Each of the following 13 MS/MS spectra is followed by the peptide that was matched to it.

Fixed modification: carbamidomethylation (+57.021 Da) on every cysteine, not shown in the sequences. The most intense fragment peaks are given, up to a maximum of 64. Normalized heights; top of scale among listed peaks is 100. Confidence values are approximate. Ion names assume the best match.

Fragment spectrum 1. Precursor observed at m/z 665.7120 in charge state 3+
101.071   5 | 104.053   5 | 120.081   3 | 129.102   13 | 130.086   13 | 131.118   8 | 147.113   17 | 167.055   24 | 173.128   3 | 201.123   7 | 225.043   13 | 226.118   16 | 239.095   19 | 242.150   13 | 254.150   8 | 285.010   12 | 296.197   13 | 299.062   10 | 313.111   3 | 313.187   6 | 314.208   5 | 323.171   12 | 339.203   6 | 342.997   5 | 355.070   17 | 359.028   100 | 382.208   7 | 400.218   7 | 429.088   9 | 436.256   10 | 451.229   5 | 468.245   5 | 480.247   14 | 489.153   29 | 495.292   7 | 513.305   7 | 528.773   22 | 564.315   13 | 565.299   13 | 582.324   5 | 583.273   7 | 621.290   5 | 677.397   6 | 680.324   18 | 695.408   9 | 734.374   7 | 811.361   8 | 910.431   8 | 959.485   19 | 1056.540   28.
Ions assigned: 147.113: y(1) +K | 621.290: y(5) | 734.374: y(6) +I | 959.485: y(8) +PQ | 480.247: y(8)(2+) | 1056.540: y(9) +P | 528.773: y(9)(2+) | 242.150: b(2) +LQ | 313.187: b(3) +A | 400.218: b(4) +S | 513.305: b(5) +L | 129.102: y(1)-H2O | 130.086: y(1)-NH3 | 382.208: b(4)-H2O | 495.292: b(5)-H2O | 695.408: b(7)-H2O | 296.197: internal SLL-H2O | 314.208: internal SLL | 323.171: internal PPQ | 339.203: internal PQI | 436.256: internal LPPQ | 468.245: internal PQIE | 565.299: internal PPQIE | 583.273: internal PQIED | 680.324: internal PPQIED | 101.071: imm Q | 104.053: imm M
Top hit: LQASLLSILPPQIEDMVK (prob. 99%)

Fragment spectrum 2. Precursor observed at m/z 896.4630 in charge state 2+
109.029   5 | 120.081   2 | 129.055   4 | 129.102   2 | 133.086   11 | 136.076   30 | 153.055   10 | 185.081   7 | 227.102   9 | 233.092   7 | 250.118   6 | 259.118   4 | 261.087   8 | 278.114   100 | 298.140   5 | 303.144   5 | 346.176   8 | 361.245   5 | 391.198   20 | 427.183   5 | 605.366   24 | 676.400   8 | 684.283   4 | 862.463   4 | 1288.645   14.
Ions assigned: 361.245: y(3) +TLK | 605.366: y(5) +PF | 676.400: y(6) +A | 862.463: y(8) +GE | 1288.645: y(12) | 278.114: b(2) +YN | 391.198: b(3) +I | 129.102: y(1)-H2O | 261.087: b(2)-NH3 | 250.118: a(2) | 227.102: internal PE | 298.140: internal PEA | 346.176: internal PFT | 427.183: internal PEAE | 120.081: imm F | 136.076: imm Y
Top hit: YNILPEAEGEAPFTLK (prob. 90%)

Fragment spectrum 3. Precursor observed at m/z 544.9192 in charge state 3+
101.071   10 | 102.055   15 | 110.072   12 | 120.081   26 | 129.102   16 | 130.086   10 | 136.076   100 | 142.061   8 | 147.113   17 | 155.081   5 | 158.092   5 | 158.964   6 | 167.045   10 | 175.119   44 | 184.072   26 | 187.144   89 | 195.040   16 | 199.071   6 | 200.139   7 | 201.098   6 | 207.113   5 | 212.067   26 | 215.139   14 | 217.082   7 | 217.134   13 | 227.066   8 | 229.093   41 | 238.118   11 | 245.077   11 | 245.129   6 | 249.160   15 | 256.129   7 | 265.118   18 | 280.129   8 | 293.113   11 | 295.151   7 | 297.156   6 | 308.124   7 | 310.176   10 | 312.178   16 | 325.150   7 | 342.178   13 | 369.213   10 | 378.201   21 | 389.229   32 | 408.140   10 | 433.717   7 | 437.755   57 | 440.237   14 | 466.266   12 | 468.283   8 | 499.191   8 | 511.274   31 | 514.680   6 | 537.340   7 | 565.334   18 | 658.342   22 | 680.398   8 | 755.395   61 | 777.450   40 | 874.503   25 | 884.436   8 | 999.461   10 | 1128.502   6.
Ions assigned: 175.119: y(1) +R | 312.178: y(2) +H | 440.237: y(3) +Q | 511.274: y(4) +A | 658.342: y(5) +F | 755.395: y(6) +P | 378.201: y(6)(2+) | 884.436: y(7) +E | 999.461: y(8) +D | 1128.502: y(9) +E | 229.093: b(2) +NN | 342.178: b(3) +L | 158.092: y(1)-NH3 | 295.151: y(2)-NH3 | 433.717: y(7)-H2O(2+) | 212.067: b(2)-NH3 | 325.150: b(3)-NH3 | 201.098: a(2) | 217.082: internal ED-CO | 217.134: internal PF-CO | 227.066: internal ED-H2O | 245.077: internal ED | 245.129: internal PF | 265.118: internal YE-CO | 293.113: internal YE | 408.140: internal YED | 101.071: imm Q | 102.055: imm E | 110.072: imm H | 120.081: imm F | 136.076: imm Y
Top hit: NNLYEDEPFAQHR (prob. 99%)

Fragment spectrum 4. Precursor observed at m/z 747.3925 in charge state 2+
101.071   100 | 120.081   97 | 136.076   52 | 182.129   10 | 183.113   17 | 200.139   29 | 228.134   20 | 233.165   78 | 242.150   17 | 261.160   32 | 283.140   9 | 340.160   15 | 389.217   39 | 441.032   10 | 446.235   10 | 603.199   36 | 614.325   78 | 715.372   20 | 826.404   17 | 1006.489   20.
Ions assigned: 446.235: y(4) | 614.325: y(6) +PA | 715.372: y(7) +T | 1006.489: y(9) +YQ | 261.160: b(2) +FL | 389.217: b(3) +Q | 826.404: y(8)-NH3 | 233.165: a(2) | 200.139: internal QV-CO | 228.134: internal QV | 242.150: internal LQ | 283.140: internal PAN | 340.160: internal PANG | 101.071: imm Q | 120.081: imm F | 136.076: imm Y
Top hit: FLQVYQTPANGQK (prob. 99%)

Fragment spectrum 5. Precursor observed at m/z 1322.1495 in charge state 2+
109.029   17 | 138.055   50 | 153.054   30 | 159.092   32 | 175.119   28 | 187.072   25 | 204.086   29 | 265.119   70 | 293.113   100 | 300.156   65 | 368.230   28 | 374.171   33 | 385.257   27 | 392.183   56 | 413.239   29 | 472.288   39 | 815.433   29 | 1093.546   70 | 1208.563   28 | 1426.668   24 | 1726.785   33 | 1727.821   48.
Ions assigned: 175.119: y(1) +R | 385.257: y(3) +PL | 472.288: y(4) +S | 815.433: y(7) +TNQ | 1093.546: y(9) +FM | 1208.563: y(10) +D | 1426.668: y(12) +FA | 1726.785: y(14) +WN | 293.113: b(2) +EY | 392.183: b(3) +V | 368.230: y(3)-NH3 | 374.171: b(3)-H2O | 265.119: a(2) | 187.072: internal GE | 300.156: internal IGE | 413.239: internal IGEL | 159.092: imm W
Top hit: EYVIGELIWNFADFMTNQSPLR (prob. 90%)

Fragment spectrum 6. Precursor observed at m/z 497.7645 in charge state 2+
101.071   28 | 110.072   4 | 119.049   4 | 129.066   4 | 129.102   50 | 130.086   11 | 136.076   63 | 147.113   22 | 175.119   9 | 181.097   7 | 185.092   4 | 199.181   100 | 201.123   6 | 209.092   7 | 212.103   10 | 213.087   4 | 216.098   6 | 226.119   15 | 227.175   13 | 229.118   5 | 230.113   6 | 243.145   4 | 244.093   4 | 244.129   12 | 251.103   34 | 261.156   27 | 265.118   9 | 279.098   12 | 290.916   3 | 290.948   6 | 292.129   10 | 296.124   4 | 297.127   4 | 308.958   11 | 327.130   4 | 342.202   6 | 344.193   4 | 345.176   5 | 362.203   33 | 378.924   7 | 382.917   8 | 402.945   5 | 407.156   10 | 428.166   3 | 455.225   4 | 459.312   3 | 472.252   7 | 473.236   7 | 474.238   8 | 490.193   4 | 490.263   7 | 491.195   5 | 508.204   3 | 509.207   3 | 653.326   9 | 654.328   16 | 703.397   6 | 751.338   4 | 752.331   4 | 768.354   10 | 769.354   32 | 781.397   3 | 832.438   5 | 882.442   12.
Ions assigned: 147.113: y(1) +K | 261.156: y(2) +N | 362.203: y(3) +T | 490.263: y(4) +Q | 653.326: y(5) +Y | 768.354: y(6) +D | 227.175: b(2) +LL | 342.202: b(3) +D | 129.102: y(1)-H2O | 130.086: y(1)-NH3 | 243.145: y(2)-H2O | 244.129: y(2)-NH3 | 344.193: y(3)-H2O | 345.176: y(3)-NH3 | 472.252: y(4)-H2O | 473.236: y(4)-NH3 | 199.181: a(2) | 201.123: internal LD-CO | 212.103: internal QT-H2O | 216.098: internal TN | 229.118: internal LD | 230.113: internal QT | 251.103: internal DY-CO | 279.098: internal DY | 292.129: internal YQ | 407.156: internal DYQ | 508.204: internal DYQT | 101.071: imm Q | 136.076: imm Y
Top hit: LLDYQTNK (prob. 99%)

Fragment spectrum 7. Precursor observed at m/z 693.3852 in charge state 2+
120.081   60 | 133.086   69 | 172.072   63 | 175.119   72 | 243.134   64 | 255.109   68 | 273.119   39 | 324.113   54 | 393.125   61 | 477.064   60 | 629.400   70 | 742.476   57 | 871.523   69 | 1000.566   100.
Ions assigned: 175.119: y(1) +R | 629.400: y(5) | 742.476: y(6) +I | 871.523: y(7) +E | 1000.566: y(8) +E | 172.072: b(2) +GN | 273.119: b(3) +T | 255.109: b(3)-H2O | 243.134: internal LE
Top hit: GNTLEEILEVLR (prob. 99%)

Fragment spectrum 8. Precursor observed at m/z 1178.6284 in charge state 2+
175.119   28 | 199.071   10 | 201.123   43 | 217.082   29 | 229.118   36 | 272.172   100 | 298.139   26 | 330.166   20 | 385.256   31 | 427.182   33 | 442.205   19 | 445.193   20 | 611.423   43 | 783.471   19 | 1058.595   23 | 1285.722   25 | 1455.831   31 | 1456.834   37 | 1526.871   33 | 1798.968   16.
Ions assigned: 175.119: y(1) +R | 272.172: y(2) +P | 385.256: y(3) +L | 611.423: y(5) +IL | 783.471: y(7) +GD | 1058.595: y(9) +FQ | 1285.722: y(11) +NL | 1455.831: y(13) +GL | 1526.871: y(14) +A | 1798.968: y(17) +NSA | 229.118: b(2) +DI | 445.193: b(4) +SE | 298.139: b(3)-H2O | 427.182: b(4)-H2O | 201.123: a(2) | 199.071: internal SE-H2O | 217.082: internal SE | 330.166: internal ISE | 1456.834: y(13) 13C
Top hit: DISEINSAAGLNLFQGDILLPR (prob. 99%)

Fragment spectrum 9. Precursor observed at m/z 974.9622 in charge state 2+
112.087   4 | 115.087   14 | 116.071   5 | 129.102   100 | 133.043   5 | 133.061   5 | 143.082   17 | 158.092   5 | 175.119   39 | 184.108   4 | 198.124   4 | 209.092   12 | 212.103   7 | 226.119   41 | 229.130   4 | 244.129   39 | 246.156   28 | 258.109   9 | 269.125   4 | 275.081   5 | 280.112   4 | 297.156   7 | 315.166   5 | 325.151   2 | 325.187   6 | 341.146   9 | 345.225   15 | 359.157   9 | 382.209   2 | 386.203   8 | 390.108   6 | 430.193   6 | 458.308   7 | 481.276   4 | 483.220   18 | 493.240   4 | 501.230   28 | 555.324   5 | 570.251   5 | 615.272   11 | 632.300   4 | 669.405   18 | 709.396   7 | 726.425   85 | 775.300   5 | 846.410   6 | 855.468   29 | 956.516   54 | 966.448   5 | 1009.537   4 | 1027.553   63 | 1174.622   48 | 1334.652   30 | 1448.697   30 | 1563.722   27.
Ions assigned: 175.119: y(1) +R | 246.156: y(2) +A | 345.225: y(3) +V | 458.308: y(4) +L | 669.405: y(6) +PN | 726.425: y(7) +G | 855.468: y(8) +E | 956.516: y(9) +T | 1027.553: y(10) +A | 1174.622: y(11) +F | 1334.652: y(12) +C | 1448.697: y(13) +N | 1563.722: y(14) +D | 846.410: y(15)(2+) +K | 143.082: b(2) +AA | 258.109: b(3) +D | 386.203: b(4) +K | 501.230: b(5) +D | 615.272: b(6) +N | 775.300: b(7) +C | 158.092: y(1)-NH3 | 229.130: y(2)-NH3 | 555.324: y(5)-NH3 | 709.396: y(7)-NH3 | 1009.537: y(10)-H2O | 483.220: b(5)-H2O | 115.087: a(2) | 966.448: precursor-NH3(2+) | 184.108: internal PN-CO | 212.103: internal PN | 244.129: internal DK | 269.125: internal GPN | 275.081: internal NC | 315.166: internal ADK | 325.187: internal PNL | 359.157: internal DKD | 382.209: internal GPNL | 390.108: internal DNC | 430.193: internal ADKD | 112.087: imm R-NH3 | 133.043: imm C(cam)
Top hit: AADKDNCFATEGPNLVAR (prob. 99%)

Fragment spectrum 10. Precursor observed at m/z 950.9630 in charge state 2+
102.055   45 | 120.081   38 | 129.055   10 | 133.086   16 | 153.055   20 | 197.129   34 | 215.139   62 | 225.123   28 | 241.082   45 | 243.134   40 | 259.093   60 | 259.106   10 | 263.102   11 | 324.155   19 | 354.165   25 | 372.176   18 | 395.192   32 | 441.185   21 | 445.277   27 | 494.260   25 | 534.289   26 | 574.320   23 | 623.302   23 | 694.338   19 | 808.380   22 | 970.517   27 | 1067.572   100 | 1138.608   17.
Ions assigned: 445.277: y(4) | 574.320: y(5) +E | 970.517: y(9) | 1067.572: y(10) +P | 534.289: y(10)(2+) | 1138.608: y(11) +A | 243.134: b(2) +EL | 372.176: b(3) +E | 225.123: b(2)-H2O | 354.165: b(3)-H2O | 102.055: a(1) | 215.139: a(2) | 241.082: internal EE-H2O | 259.093: internal EE | 263.102: internal FD | 324.155: internal PPE | 395.192: internal APPE | 494.260: internal PPEAV | 623.302: internal PPEAVE | 120.081: imm F
Top hit: ELEEFDAPPEAVEANLK (prob. 90%)

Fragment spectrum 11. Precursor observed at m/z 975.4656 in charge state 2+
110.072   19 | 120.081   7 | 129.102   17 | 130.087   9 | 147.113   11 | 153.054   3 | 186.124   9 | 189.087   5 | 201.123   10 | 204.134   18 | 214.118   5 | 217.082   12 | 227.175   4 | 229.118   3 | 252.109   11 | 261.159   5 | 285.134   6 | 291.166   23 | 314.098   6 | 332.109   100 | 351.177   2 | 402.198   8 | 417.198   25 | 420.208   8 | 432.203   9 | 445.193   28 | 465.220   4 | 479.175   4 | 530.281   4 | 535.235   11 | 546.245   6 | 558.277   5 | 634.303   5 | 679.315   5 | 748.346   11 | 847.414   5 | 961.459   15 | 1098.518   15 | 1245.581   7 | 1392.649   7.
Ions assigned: 147.113: y(1) +K | 204.134: y(2) +G | 291.166: y(3) +S | 420.208: y(4) +E | 535.235: y(5) +D | 634.303: y(6) +V | 748.346: y(7) +N | 847.414: y(8) +V | 961.459: y(9) +N | 1098.518: y(10) +H | 1245.581: y(11) +F | 1392.649: y(12) +F | 217.082: b(2) +TD | 332.109: b(3) +D | 445.193: b(4) +I | 558.277: b(5) +I | 129.102: y(1)-H2O | 130.087: y(1)-NH3 | 186.124: y(2)-H2O | 402.198: y(4)-H2O | 314.098: b(3)-H2O | 189.087: a(2) | 417.198: a(4) | 530.281: a(5) | 201.123: internal DI-CO | 214.118: internal NV | 227.175: internal II | 229.118: internal DI | 252.109: internal HN | 261.159: internal IF | 285.134: internal FH | 351.177: internal HNV | 432.203: internal FFH | 465.220: internal HNVN | 546.245: internal FFHN | 110.072: imm H | 120.081: imm F
Top hit: TDDIIFFHNVNVDESGK (prob. 99%)

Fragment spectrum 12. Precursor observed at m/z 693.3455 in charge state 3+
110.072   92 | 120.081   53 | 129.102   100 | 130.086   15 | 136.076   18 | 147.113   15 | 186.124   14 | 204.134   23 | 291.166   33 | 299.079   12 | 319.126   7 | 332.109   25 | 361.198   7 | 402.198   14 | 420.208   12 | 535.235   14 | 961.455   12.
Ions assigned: 147.113: y(1) +K | 204.134: y(2) +G | 291.166: y(3) +S | 420.208: y(4) +E | 535.235: y(5) +D | 961.455: y(9) | 129.102: y(1)-H2O | 130.086: y(1)-NH3 | 186.124: y(2)-H2O | 402.198: y(4)-H2O | 332.109: internal TDD | 110.072: imm H | 120.081: imm F
Top hit: KTDDIIFFHNVNVDESGK (prob. 90%)

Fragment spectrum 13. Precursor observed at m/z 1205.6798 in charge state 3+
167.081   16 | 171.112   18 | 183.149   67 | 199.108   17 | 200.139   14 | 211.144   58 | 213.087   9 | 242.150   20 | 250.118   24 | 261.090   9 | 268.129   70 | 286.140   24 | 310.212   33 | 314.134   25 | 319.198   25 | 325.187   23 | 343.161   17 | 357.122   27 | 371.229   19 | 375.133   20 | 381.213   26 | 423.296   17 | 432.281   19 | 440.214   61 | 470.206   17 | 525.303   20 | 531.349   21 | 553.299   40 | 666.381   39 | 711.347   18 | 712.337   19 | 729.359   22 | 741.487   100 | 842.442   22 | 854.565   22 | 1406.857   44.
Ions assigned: 319.198: y(3) +TAK | 432.281: y(4) +L | 531.349: y(5) +V | 741.487: y(7) +PI | 854.565: y(8) +I | 1406.857: y(13) | 261.090: b(2) +EM | 375.133: b(3) +N | 729.359: b(6) +IQL | 842.442: b(7) +L | 200.139: y(2)-H2O | 357.122: b(3)-H2O | 470.206: b(4)-H2O | 711.347: b(6)-H2O | 712.337: b(6)-NH3 | 268.129: internal PTS-H2O | 286.140: internal PTS | 310.212: internal VPL | 325.187: internal PLN | 343.161: internal LND | 423.296: internal IPIV | 440.214: internal PLND | 553.299: internal PLNDI | 666.381: internal PLNDII
Top hit: EMNIQLLQTVTETVPLPTSLPLNDIIPIVLTAK (prob. 90%)

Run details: Source species: Rattus norvegicus. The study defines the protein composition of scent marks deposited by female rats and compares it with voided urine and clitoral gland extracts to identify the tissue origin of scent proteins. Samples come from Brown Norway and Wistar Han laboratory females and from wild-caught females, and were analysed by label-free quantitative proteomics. Proteins were proteolysed with trypsin.